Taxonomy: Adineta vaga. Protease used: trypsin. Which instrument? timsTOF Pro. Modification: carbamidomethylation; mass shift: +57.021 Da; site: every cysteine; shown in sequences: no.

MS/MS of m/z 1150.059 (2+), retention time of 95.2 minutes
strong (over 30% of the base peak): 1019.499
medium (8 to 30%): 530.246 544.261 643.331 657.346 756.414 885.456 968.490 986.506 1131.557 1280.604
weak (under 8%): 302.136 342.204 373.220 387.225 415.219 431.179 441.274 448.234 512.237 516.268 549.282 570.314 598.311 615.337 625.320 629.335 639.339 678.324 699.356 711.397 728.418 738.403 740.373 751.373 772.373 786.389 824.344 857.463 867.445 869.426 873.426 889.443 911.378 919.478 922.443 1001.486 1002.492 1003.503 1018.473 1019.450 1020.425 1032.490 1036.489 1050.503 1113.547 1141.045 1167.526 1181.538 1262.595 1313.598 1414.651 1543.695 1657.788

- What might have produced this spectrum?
  1. VSDLDLIETYMPPFETCIR | secure

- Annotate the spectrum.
  302.136 b3+; 342.204 int(LDL); 387.225 a4+; 415.219 b4+; 431.179 int(SDLD); 448.234 y3+; 512.237 b5-H2O+; 530.246 b5+; 549.282 y4+; 615.337 a6+; 625.320 b6-H2O+; 643.331 b6+; 678.324 y5+; 728.418 a7+; 738.403 b7-H2O+; 756.414 b7+; 857.463 a8+; 867.445 b8-H2O+; 885.456 b8+; 922.443 y7+; 968.490 b9-H2O+; 986.506 b9+; 1001.486 y8-H2O+; 1019.499 y8+; 1131.557 b10-H2O+; 1141.045 precursor-H2O++; 1262.595 b11-H2O+; 1280.604 b11+; 1313.598 y10+; 1414.651 y11+; 1543.695 y12+

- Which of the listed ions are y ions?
  y3, y4, y5, y7, y8, y10, y11 and y12.

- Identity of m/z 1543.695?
  Identity of m/z 1543.695: y12+ - the last 12 residues (ETYMPPFETCIR), charge 1+.

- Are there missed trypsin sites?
  Missed cleavages: none.